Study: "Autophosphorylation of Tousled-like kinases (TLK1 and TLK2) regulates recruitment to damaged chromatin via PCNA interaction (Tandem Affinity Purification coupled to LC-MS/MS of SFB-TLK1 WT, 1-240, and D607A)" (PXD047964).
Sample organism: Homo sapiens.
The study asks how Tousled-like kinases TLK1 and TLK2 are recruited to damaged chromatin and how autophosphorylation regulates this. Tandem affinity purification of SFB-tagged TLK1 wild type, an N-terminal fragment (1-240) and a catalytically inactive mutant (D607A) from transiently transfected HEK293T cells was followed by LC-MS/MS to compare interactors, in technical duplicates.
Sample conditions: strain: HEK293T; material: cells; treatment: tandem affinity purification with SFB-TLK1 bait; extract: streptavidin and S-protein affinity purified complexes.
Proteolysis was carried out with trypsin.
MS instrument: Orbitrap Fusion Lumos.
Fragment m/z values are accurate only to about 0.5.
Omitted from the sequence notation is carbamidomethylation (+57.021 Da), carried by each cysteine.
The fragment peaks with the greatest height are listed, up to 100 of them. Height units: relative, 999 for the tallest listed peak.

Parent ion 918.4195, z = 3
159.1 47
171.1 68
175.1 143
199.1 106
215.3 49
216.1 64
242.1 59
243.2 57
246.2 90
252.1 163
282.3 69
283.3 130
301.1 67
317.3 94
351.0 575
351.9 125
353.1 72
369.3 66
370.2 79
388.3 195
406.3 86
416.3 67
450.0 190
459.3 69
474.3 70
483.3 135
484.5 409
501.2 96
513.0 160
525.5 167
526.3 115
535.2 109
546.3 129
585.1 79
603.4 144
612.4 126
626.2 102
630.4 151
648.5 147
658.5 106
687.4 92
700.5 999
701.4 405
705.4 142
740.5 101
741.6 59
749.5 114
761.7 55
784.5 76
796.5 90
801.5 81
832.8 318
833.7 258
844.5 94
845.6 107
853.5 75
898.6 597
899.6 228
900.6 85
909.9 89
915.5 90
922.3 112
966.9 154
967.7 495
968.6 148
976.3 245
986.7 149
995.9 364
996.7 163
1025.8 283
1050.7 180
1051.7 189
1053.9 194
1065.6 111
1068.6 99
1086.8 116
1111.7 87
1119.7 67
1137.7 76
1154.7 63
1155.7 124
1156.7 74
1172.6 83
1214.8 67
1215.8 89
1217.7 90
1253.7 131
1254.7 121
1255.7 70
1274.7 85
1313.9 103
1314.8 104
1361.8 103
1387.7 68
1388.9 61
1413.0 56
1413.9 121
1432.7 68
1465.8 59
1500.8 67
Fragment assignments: y2 +AR 246.2, y3 +A 317.3, y5 +AA 459.3, y6 +S 546.3, y7 +G 603.4, y8 +P 700.5, y8(2+) 351.0, y9 +T 801.5, y10 +P 898.6, y10(2+) 450.0, y11 +S[+79.9663] 1065.6, y13 +ST 1253.7, y21(2+) 1053.9, b5 406.3, b7 +LE 648.5, b8 +G 705.4, b11 +PPS 986.7, b12 +W 1172.6, b14 +SQ 1387.7, b15 +L 1500.8, y11-98(2+) 484.5, y12-98 1068.6, y13-98 1155.7, b4-18 301.1, b8-18 687.4, b12-18 1154.7, b2 or y1 175.1, y4 or b5-18 388.3, b7-18 or b13(2+) 630.4, y11-98 or y19-18(2+) 967.7, y20-98(2+) or y19(2+) 976.3, imm. W 159.1, y8 iso1 701.4, y13-98 iso1 1156.7, b14 iso1 1388.9
Peptide call: SSSGSLEGPPSWSQLSTS[+79.9663]PTPGSAAAAR
Chance of being right: 98%
Chemical formula: C112H178N33O46P
Calculated mass: 2752.2341 Da
Mass error: +0.9 ppm
From protein: Serine/threonine-protein kinase tousled-like 1 (TLK1, Q9UKI8)
Residues: 5-32
Precursor neutral mass: 2752.237 Da
Specificity: one end was not made by the enzyme
Order not fixed by the main ion series: S1-S5, L6-E7, P9-S11, S13-Q14, S16-T17, A27-R28